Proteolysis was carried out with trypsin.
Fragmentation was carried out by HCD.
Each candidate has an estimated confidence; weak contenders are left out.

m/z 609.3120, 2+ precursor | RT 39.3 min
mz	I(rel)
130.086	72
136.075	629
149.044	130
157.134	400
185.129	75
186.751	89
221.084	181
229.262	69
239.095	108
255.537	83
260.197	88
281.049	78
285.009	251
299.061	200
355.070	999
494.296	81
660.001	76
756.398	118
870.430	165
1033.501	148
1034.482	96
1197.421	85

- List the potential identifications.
  - ALYNFDSFIK 99%

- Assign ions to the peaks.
  * 130.09 = y1-NH3
* 136.08 = immonium Y
* 157.13 = a2
* 185.13 = b2
* 260.20 = y2
* 494.30 = y4
* 756.40 = y6
* 870.43 = y7
* 1033.50 = y8

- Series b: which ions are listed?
  b2.